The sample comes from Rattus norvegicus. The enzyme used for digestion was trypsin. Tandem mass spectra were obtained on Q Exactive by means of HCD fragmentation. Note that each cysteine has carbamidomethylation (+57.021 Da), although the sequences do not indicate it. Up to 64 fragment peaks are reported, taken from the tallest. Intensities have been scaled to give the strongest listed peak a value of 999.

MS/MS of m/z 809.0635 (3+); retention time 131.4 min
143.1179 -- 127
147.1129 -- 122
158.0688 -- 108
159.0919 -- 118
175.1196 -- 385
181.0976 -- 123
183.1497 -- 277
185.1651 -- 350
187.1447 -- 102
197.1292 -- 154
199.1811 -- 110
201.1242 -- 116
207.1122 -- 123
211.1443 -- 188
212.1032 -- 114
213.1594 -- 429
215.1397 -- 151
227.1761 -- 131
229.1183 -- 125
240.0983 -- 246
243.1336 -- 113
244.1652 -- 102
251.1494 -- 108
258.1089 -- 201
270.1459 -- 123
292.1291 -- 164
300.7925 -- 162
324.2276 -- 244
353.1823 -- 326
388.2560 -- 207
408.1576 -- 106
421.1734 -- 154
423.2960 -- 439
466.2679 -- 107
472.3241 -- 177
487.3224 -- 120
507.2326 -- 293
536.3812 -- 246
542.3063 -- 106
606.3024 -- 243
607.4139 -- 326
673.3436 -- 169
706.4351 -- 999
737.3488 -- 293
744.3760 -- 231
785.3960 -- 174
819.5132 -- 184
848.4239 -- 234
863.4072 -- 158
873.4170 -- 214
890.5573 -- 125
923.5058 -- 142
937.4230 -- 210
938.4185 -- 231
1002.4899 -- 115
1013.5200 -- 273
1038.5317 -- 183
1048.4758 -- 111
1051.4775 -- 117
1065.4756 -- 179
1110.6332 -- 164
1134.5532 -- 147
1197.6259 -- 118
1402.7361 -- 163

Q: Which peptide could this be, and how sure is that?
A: {"LVVTQEDVELAYQEAMVNM[Oxidation]AR": "very strong"}

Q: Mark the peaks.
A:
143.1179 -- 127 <?>
147.1129 -- 122 <?>
158.0688 -- 108 <?>
159.0919 -- 118 <?>
175.1196 -- 385 <y1>
181.0976 -- 123 <?>
183.1497 -- 277 <?>
185.1651 -- 350 <a2>
187.1447 -- 102 <?>
197.1292 -- 154 <?>
199.1811 -- 110 <?>
201.1242 -- 116 <?>
207.1122 -- 123 <?>
211.1443 -- 188 <?>
212.1032 -- 114 <?>
213.1594 -- 429 <b2>
215.1397 -- 151 <?>
227.1761 -- 131 <?>
229.1183 -- 125 <?>
240.0983 -- 246 <?>
243.1336 -- 113 <?>
244.1652 -- 102 <?>
251.1494 -- 108 <?>
258.1089 -- 201 <?>
270.1459 -- 123 <?>
292.1291 -- 164 <?>
300.7925 -- 162 <?>
324.2276 -- 244 <?>
353.1823 -- 326 <?>
388.2560 -- 207 <?>
408.1576 -- 106 <?>
421.1734 -- 154 <int(YQE)>
423.2960 -- 439 <?>
466.2679 -- 107 <?>
472.3241 -- 177 <?>
487.3224 -- 120 <?>
507.2326 -- 293 <y4>
536.3812 -- 246 <?>
542.3063 -- 106 <y5-64>
606.3024 -- 243 <y5>
607.4139 -- 326 <?>
673.3436 -- 169 <y6-64>
706.4351 -- 999 <?>
737.3488 -- 293 <y6>
744.3760 -- 231 <y7-64>
785.3960 -- 174 <b7>
819.5132 -- 184 <?>
848.4239 -- 234 <?>
863.4072 -- 158 <?>
873.4170 -- 214 <?>
890.5573 -- 125 <?>
923.5058 -- 142 <?>
937.4230 -- 210 <y8>
938.4185 -- 231 <y8 iso1>
1002.4899 -- 115 <?>
1013.5200 -- 273 <b9>
1038.5317 -- 183 <?>
1048.4758 -- 111 <y9-17>
1051.4775 -- 117 <?>
1065.4756 -- 179 <y9>
1110.6332 -- 164 <?>
1134.5532 -- 147 <?>
1197.6259 -- 118 <b11>
1402.7361 -- 163 <?>

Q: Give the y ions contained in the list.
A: y1, y4, y5, y6, y8 and y9.

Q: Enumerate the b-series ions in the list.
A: b2, b7, b9 and b11.

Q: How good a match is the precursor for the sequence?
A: The theoretical value, m/z 809.0628, yields a relative error of +0.9 ppm.